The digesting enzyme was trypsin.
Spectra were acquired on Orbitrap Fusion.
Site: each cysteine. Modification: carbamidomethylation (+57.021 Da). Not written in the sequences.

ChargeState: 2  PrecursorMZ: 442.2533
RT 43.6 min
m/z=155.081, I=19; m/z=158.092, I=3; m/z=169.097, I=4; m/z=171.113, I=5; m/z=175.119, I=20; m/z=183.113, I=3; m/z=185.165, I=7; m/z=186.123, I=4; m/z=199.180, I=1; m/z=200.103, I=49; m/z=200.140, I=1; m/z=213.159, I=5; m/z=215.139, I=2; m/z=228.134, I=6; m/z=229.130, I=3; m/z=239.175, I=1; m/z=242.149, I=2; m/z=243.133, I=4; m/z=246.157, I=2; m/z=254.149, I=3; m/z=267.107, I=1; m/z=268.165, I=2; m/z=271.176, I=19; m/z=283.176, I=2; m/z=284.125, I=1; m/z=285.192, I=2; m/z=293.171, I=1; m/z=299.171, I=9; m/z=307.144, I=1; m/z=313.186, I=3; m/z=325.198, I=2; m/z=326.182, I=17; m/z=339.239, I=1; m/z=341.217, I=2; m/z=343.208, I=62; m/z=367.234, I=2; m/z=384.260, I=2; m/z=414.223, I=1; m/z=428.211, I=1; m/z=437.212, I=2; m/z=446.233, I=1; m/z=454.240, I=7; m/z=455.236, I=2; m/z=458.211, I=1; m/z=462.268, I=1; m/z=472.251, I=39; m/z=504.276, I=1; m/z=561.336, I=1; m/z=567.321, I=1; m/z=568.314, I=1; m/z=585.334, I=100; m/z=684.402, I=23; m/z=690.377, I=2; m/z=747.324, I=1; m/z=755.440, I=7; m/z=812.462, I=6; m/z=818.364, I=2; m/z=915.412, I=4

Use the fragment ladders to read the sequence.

Given a precursor m/z of 442.2533 and a charge of 2+, the neutral mass equals 882.492 Da.

Take water plus a proton (19.018) as the start and read the y series from the C-terminus:
y1 175.119: +156.101 = R
y2 246.157: +71.038 = A
y3 343.208: +97.051 = P
y4 472.251: +129.043 = E
y5 585.334: +113.083 = L/I
y6 684.402: +99.068 = V
y7 755.440: +71.038 = A
y8 812.462: +57.022 = G
MH+ minus the last y ion: 71.04 = A

The b ladder begins at 1.007 (a proton) and is read from the N-terminus:
b? 200.103: +199.096 = possibly A + Q
b? 299.171: +99.068 = V

The peptide matched here is AGAVLEPAR; its mass is calculated as 882.492 Da. Caveat: nothing in these steps tells L from I.

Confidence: secure
Ion assignments:
585.334	y5
343.208	y3
200.103	b3
472.251	y4
684.402	y6
175.119	y1
271.176	a4
326.182	y3-17
299.171	b4
454.240	y4-18
755.440	y7
185.165	int. VL-28
228.134	int. GAV
812.462	y8
213.159	int. VL
171.113	int. AV
243.133	int. LE
169.097	int. PA
229.130	y2-17
158.092	y1-17
215.139	int. LE-28
325.198	y3-18
341.217	int. GAVL
246.157	y2
567.321	y5-18
293.171	y5^2